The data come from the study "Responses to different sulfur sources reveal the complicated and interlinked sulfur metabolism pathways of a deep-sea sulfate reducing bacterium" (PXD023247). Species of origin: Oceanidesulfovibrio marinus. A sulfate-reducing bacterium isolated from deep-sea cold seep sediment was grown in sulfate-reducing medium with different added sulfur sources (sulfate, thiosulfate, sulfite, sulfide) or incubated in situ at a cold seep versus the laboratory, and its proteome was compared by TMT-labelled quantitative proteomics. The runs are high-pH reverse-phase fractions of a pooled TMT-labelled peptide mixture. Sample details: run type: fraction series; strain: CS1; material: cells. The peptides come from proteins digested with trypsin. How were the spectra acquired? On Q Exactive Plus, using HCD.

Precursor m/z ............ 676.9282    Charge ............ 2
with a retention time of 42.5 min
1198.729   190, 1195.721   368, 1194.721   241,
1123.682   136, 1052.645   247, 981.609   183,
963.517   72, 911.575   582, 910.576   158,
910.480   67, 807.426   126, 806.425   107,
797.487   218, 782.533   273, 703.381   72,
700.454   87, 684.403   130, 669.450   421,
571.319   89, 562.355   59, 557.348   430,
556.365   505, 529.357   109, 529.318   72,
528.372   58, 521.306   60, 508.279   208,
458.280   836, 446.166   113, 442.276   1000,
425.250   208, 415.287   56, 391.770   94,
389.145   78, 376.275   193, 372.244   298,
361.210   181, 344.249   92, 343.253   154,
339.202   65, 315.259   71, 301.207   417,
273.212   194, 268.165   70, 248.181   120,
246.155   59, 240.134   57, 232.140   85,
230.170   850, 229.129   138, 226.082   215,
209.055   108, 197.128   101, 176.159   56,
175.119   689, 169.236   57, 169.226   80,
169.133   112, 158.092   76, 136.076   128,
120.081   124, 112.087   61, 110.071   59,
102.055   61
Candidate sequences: {"[TMT6plex]-AAAIILEPVAR": "99%"}
Chemical formula: C59[13C]4H110N15[15N]O16; Monoisotopic mass: 1351.8390 Da; Mass error: +2.1 ppm; Share of listed intensity explained: 58%; Cleavages seen: 9 of 10; Precursor neutral mass: 1351.842 Da
Marked peaks:
1198.729   190 <unassigned>, 1195.721   368 <unassigned>, 1194.721   241 <unassigned>,
1123.682   136 <unassigned>, 1052.645   247 <y10>, 981.609   183 <y9>,
963.517   72 <unassigned>, 911.575   582 <b7>, 910.576   158 <y8>,
910.480   67 <unassigned>, 807.426   126 <unassigned>, 806.425   107 <unassigned>,
797.487   218 <y7>, 782.533   273 <b6>, 703.381   72 <unassigned>,
700.454   87 <unassigned>, 684.403   130 <y6>, 669.450   421 <b5>,
571.319   89 <y5>, 562.355   59 <unassigned>, 557.348   430 <unassigned>,
556.365   505 <b4>, 529.357   109 <unassigned>, 529.318   72 <unassigned>,
528.372   58 <a4>, 521.306   60 <unassigned>, 508.279   208 <unassigned>,
458.280   836 <unassigned>, 446.166   113 <unassigned>, 442.276   1000 <y4>,
425.250   208 <y4-NH3>, 415.287   56 <a3>, 391.770   94 <unassigned>,
389.145   78 <unassigned>, 376.275   193 <unassigned>, 372.244   298 <b2>,
361.210   181 <unassigned>, 344.249   92 <a2>, 343.253   154 <unassigned>,
339.202   65 <unassigned>, 315.259   71 <unassigned>, 301.207   417 <b1>,
273.212   194 <a1>, 268.165   70 <internal-PVA>, 248.181   120 <unassigned>,
246.155   59 <y2>, 240.134   57 <unassigned>, 232.140   85 <unassigned>,
230.170   850 <intact tag>, 229.129   138 <y2-NH3>, 226.082   215 <unassigned>,
209.055   108 <unassigned>, 197.128   101 <internal-PV>, 176.159   56 <unassigned>,
175.119   689 <y1>, 169.236   57 <unassigned>, 169.226   80 <unassigned>,
169.133   112 <internal-PV-CO>, 158.092   76 <y1-NH3>, 136.076   128 <unassigned>,
120.081   124 <unassigned>, 112.087   61 <imm R-NH3>, 110.071   59 <unassigned>,
102.055   61 <imm E>